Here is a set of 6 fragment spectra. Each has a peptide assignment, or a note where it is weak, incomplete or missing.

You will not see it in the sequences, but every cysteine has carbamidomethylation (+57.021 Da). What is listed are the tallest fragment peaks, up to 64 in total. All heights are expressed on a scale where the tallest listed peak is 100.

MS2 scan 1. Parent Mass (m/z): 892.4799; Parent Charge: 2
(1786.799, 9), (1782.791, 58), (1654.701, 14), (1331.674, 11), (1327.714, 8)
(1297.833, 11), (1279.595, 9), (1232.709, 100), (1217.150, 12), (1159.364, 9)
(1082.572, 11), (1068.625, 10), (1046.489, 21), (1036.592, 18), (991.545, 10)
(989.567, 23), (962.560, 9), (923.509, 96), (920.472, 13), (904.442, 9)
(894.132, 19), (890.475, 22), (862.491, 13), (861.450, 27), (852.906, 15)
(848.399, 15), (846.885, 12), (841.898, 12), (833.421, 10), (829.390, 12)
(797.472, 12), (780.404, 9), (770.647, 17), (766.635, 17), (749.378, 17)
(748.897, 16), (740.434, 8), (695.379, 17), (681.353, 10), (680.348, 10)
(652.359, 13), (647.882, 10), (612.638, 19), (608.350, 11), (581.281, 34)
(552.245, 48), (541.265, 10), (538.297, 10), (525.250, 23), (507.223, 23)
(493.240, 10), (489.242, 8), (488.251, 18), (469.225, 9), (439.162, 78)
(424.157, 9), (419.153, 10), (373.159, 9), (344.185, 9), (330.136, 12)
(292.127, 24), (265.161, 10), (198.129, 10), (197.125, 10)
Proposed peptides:
- SFGM[Oxidation]IPVLPAFAGHVPK - probable
Modified residues: oxidation on M4
Molecular formula: C85H130N20O20S
Observed mass: 1782.945 Da
Ions assigned:
* 292.127 = b_3
* 439.162 = b_4
* 488.251 = b_5-CH4SO
* 552.245 = b_5
* 581.281 = PAFAGH internal
* 608.350 = y_6
* 861.450 = b_8
* 923.509 = y_9
* 1036.592 = y_10
* 1232.709 = y_12

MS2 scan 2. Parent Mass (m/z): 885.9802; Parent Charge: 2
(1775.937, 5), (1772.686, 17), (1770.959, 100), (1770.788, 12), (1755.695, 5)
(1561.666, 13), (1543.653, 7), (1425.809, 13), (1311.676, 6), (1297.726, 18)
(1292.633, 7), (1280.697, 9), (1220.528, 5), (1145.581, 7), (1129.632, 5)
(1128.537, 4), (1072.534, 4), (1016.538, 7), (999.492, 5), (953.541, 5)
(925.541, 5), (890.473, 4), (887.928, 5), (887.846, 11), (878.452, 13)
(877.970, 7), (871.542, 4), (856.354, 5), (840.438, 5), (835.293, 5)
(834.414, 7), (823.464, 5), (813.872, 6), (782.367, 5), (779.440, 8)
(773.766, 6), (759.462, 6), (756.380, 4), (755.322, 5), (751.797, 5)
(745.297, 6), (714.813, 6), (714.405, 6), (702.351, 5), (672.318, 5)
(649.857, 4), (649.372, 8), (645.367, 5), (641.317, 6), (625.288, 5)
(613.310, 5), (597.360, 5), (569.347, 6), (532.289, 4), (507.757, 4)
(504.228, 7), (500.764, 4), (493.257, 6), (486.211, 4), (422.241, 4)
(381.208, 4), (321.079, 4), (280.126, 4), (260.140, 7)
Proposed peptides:
- VDMKPAGNSLLLGAAWK - probable
Modified residues: none
Molecular formula: C80H131N21O22S
Observed mass: 1769.946 Da
Ions assigned:
* 532.289 = y_5
* 645.367 = y_6
* 649.372 = y_13 2+
* 871.542 = y_8
* 1129.632 = y_11
* 1280.697 = y_13-NH3
* 1297.726 = y_13
* 1425.809 = y_14
* 1770.959 = p

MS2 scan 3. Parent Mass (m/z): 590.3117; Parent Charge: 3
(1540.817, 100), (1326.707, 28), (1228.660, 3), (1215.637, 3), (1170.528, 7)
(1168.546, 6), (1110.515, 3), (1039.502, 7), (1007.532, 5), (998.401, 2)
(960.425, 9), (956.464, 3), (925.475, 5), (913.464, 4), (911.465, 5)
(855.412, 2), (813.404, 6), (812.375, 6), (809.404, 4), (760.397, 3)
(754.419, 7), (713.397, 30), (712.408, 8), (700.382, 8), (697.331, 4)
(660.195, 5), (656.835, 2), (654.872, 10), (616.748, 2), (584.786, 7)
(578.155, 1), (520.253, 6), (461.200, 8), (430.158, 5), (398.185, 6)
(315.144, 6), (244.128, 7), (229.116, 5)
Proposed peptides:
- DIDVVRDPVEEELLK - probable
Modified residues: none
Molecular formula: C77H129N19O28
Observed mass: 1767.913 Da
Ions assigned:
* 229.116 = b_2
* 654.872 = y_11-H2O 2+
* 697.331 = PVEEEL internal
* 713.397 = y_12 2+
* 760.397 = y_6
* 813.404 = b_7
* 1326.707 = y_11
* 1540.817 = y_13

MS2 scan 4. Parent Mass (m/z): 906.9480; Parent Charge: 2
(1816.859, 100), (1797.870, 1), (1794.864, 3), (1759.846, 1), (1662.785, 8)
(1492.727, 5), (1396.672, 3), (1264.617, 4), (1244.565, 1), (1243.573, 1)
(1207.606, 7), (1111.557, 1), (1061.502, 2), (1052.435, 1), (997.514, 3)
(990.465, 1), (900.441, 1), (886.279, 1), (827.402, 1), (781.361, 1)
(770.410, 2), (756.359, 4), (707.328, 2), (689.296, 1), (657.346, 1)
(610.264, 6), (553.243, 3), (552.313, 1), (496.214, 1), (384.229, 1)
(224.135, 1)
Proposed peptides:
- QLAASVSCPEPEGQIAR - probable
Modified residues: only the fixed ones
Molecular formula: C75H125N23O27S
Observed mass: 1811.881 Da
Ions assigned:
* 384.229 = b_4
* 552.313 = b_6-H2O
* 657.346 = b_7
* 770.410 = y_7
* 1243.573 = y_11

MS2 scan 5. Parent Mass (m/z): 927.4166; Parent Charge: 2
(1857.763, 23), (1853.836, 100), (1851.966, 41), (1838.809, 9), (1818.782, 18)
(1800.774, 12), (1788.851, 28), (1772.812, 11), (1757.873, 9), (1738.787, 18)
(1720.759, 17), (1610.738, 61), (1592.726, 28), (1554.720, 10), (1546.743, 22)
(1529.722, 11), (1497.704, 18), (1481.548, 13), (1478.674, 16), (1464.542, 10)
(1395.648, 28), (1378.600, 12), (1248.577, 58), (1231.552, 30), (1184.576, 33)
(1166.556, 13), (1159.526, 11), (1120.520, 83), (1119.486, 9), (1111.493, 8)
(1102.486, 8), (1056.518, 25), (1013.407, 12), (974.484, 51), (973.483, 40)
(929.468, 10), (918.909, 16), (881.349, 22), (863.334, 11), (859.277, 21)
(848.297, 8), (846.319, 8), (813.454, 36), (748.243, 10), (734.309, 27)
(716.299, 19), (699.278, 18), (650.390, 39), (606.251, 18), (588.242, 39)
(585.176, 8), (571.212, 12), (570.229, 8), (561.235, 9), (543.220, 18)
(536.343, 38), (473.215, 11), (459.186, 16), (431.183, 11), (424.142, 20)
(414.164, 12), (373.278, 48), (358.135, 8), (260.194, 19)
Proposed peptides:
- DQGGTFQM[Oxidation]CYNYLIK - secure
Modified residues: oxidation on M8
Molecular formula: C81H120N20O26S2
Observed mass: 1852.819 Da
Ions assigned:
* 260.194 = y_2
* 358.135 = b_4
* 373.278 = y_3
* 459.186 = b_5
* 536.343 = y_4
* 585.176 = M[Oxidation]CYN internal
* 588.242 = b_6-H2O
* 606.251 = b_6
* 650.390 = y_5
* 716.299 = b_7-H2O
* 734.309 = b_7
* 813.454 = y_6
* 863.334 = b_8-H2O
* 881.349 = b_8
* 918.909 = p-NH3 2+
* 973.483 = y_7
* 1056.518 = y_8-CH4SO
* 1120.520 = y_8
* 1184.576 = y_9-CH4SO
* 1231.552 = y_9-NH3
* 1248.577 = y_9
* 1378.600 = y_10-NH3
* 1395.648 = y_10
* 1464.542 = b_12-NH3
* 1478.674 = y_11-H2O
* 1481.548 = b_12
* 1546.743 = y_13-CH4SO
* 1592.726 = y_13-H2O
* 1610.738 = y_13
* 1720.759 = y_14-H2O
* 1738.787 = y_14

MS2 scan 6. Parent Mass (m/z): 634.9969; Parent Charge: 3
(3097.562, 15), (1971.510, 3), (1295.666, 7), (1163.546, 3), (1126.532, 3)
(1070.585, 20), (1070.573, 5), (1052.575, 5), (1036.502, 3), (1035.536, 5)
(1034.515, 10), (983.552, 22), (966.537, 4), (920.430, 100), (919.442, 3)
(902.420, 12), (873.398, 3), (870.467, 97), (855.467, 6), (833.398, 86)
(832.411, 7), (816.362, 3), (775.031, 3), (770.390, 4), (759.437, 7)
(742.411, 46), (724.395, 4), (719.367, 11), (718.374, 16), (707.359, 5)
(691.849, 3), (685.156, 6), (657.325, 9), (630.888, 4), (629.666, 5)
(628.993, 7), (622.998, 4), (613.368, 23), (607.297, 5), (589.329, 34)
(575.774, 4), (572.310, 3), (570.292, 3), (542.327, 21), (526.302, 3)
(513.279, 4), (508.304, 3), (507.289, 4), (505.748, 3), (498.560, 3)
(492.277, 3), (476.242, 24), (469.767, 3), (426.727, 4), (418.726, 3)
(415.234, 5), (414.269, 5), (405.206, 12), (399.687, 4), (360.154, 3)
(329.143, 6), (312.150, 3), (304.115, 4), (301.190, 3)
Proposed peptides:
- ERMTMTLGLMRGTIHR - uncertain
Observed mass: 1901.969 Da
Ions assigned:
* 415.234 = LGLM internal
* 426.727 = y_7-H2O 2+
* 492.277 = y_8 2+
* 508.304 = y_4-H2O
* 526.302 = y_4
* 628.993 = p-H2O 3+
* 870.467 = y_7
* 902.420 = b_8-H2O
* 920.430 = b_8
* 966.537 = y_8-NH3
* 983.552 = y_8

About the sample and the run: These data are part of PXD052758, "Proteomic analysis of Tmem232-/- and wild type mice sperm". The analysed material came from Mus musculus. The study asks how loss of the transmembrane protein TMEM232 causes immotile, malformed sperm and male infertility in mice. Sperm from caudal epididymides of three Tmem232 knockout and three wild-type adult mice were compared by TMT-labelled quantitative proteomics. Enzyme: trypsin. The instrument used was timsTOF Pro. Multiply charged fragments may be listed at their singly charged m/z, since the data were charge-deconvoluted.